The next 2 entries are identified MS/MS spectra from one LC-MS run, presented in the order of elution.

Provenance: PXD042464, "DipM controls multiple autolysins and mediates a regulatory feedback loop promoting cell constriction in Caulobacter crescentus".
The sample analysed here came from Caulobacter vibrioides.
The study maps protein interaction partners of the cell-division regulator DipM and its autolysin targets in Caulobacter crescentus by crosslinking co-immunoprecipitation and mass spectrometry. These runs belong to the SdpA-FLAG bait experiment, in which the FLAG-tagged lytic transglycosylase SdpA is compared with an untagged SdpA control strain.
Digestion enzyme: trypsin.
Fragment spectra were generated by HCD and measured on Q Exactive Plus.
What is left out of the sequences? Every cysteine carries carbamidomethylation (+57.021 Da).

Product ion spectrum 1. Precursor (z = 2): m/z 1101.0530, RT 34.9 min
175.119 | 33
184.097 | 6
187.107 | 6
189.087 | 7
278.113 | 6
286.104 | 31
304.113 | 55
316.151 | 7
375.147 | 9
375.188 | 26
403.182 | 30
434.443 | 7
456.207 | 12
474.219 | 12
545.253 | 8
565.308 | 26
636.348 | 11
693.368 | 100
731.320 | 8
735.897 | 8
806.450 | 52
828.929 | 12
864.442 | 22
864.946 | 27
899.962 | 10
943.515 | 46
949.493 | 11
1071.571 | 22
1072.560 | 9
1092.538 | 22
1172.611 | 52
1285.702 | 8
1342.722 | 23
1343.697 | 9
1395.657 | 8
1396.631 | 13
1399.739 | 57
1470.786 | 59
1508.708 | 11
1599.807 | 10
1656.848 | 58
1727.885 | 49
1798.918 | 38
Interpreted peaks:
693.368	y6
1470.786	y14
1656.848	y16
1399.739	y13
304.113	b3
806.450	y7
1172.611	y10
1727.885	y17
943.515	y8
1798.918	y18
175.119	y1
286.104	b3-H2O
403.182	b4
864.946	y17++ 13C
375.188	a4
565.308	y4
1342.722	y12
1092.538	precursor-NH3++
1071.571	y9
864.442	y17++
828.929	y16++
456.207	b5-H2O
474.219	b5
636.348	y5
949.493	y19++
899.962	y18++
1599.807	y15
1395.657	b15
735.897	y14++
1285.702	y11
545.253	b6
731.320	b8
189.087	b2
316.151	int TDV
Putative IDs:
* STDVAAGEAGGITQHIGAYQVR: 0.99
Chemical formula: C93H149N29O33
Calculated monoisotopic mass: 2200.0873 Da
Bond coverage: 18 of 21
Taxon: Caulobacter vibrioides
Order not fixed by the main ion series: S1-T2, Y19-V21

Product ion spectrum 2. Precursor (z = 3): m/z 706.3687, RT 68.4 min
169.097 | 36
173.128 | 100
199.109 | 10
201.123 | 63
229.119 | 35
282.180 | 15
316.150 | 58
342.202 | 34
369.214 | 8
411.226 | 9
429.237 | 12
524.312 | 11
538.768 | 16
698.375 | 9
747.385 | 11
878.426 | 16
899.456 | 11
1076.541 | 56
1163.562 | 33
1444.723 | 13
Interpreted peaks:
173.128	a2
201.123	b2
316.150	b3
1076.541	y10
169.097	int PA
229.119	int ID
342.202	int IDI
1163.562	y11
538.768	y10++
878.426	y8
282.180	int PAL
1444.723	y14
429.237	b4
747.385	y7
524.312	b5-H2O
199.109	int PT
411.226	b4-H2O
369.214	int PALS
Putative IDs:
* SIDILMPALSPTMEEGTLAK: 0.90
Chemical formula: C92H157N21O31S2
Calculated monoisotopic mass: 2116.0796 Da
Bond coverage: 8 of 19
Taxon: Caulobacter vibrioides
Order not fixed by the main ion series: S1-I2, L5-M6, P7-L9, P11-T12, E14-K20